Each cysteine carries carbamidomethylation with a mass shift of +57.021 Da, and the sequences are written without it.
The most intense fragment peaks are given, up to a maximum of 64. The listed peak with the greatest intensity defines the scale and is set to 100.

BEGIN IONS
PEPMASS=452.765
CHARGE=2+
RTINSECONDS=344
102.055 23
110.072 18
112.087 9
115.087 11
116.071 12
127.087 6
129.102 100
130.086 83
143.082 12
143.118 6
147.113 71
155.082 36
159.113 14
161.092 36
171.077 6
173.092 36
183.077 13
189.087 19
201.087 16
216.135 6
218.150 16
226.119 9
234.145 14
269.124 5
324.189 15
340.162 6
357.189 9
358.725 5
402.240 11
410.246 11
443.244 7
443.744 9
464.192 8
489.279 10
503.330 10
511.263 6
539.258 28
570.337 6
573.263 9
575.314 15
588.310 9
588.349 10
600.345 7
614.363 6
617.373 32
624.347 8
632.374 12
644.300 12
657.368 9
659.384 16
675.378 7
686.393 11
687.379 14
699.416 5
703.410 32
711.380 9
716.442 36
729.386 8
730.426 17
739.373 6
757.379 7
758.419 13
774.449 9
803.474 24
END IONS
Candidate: TSVGRSVAK (high, 99%)
Elemental formula: C37H69N13O13 | Theoretical neutral mass: 903.5138 Da | Matched intensity: 50% | Bonds covered: 6 of 8 | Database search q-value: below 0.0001 | Order taken from the database: G4-S6
Explained peaks: {"y1+ +K": 147.113, "y2+ +A": 218.150, "y6+": 617.373, "y7+ +V": 716.442, "y7++": 358.725, "y8+ +S": 803.474, "y8++": 402.240, "b2+ +TS": 189.087, "b6+": 588.310, "b7+ +V": 687.379, "b8+ +A": 758.419, "y1-H2O+": 129.102, "y1-NH3+": 130.086, "y6-NH3+": 600.345, "y7-NH3+": 699.416, "b2-H2O+": 171.077, "a2+": 161.092, "a7+": 659.384, "a8+": 730.426, "Imm-R-NH3": 112.087}

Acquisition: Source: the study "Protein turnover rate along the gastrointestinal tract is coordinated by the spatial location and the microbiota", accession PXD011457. organism=Mus musculus. Peptides were produced with trypsin as the protease. Ion dissociation was performed by HCD.